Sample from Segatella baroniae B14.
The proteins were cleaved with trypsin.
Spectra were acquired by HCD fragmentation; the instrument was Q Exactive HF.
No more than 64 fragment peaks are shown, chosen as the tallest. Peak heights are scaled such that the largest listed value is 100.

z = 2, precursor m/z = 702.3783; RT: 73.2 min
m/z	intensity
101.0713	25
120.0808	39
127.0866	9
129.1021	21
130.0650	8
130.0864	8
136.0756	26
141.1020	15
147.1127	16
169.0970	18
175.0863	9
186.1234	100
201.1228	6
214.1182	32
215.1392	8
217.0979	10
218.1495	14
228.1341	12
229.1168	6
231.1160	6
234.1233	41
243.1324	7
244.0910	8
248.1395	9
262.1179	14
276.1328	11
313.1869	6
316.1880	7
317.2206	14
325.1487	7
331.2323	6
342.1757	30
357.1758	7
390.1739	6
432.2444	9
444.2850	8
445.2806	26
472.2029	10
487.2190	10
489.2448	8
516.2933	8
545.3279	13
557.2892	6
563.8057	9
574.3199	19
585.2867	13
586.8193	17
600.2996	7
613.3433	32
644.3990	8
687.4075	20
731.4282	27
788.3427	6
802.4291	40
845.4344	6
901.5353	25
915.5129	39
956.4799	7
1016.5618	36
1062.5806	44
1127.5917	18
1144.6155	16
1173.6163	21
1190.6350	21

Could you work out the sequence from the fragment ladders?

Neutral mass 1402.742 Da (precursor m/z 702.3783, 2+).

Start at 19.018 (water plus a proton) and follow the y series from the C-terminus:
y1 147.1127: +128.0949 = K
y2 218.1495: +71.0368 = A
y3 331.2323: +113.0828 = L/I
y4 445.2806: +114.0483 = N
y5 574.3199: +129.0393 = E
y6 687.4075: +113.0876 = L/I
y7 802.4291: +115.0216 = D
y8 915.5129: +113.0838 = L/I
y9 1062.5806: +147.0677 = F
y10 1190.6350: +128.0544 = Q
Spacing between the final y ion and MH+: 213.11 = possibly G + R, or N + V

In the b series, reading runs from the N-terminus and begins at a proton (1.007):
b2 214.1182: +213.1109 = possibly G + R, or N + V
b3 342.1757: +128.0575 = Q
b4 489.2448: +147.0691 = F

Reading, N- to C-terminus: [gap 213.1109]QFLDLENLAK (unresolved stretches are given as masses). L = Leu or Ile.

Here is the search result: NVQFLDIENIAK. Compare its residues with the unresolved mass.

NV accounts for the 213.1109 gap (calc. 213.111).
Total: 1402.746 Da calculated, 1402.742 Da from the precursor.

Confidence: confident, 99%
Labelled peaks: {"immonium Q": 101.0713, "immonium F": 120.0808, "y1-H2O": 129.1021, "y1-NH3": 130.0864, "y1": 147.1127, "a2": 186.1234, "y2-NH3": 201.1228, "b2": 214.1182, "int IE-CO": 215.1392, "y2": 218.1495, "int VQ": 228.1341, "int LD": 229.1168, "int IE": 243.1324, "int EN": 244.0910, "int QF-CO": 248.1395, "int QF": 276.1328, "b3-NH3": 325.1487, "y3": 331.2323, "b3": 342.1757, "int IEN": 357.1758, "y4": 445.2806, "int DIEN": 472.2029, "b4": 489.2448, "y5-NH3": 557.2892, "y5": 574.3199, "y10-H2O(2+)": 586.8193, "y6": 687.4075, "y7": 802.4291, "y8": 915.5129, "y9": 1062.5806, "y10-NH3": 1173.6163, "y10": 1190.6350}
Probably co-isolated: NFQDGLSVLDGIK (2+), giving b2 262.1179, y3 317.2206, b3 390.1739, y4 432.2444, y5 545.3279, y6 644.3990, y7 731.4282, y9 901.5353, y10 1016.5618, y11 1144.6155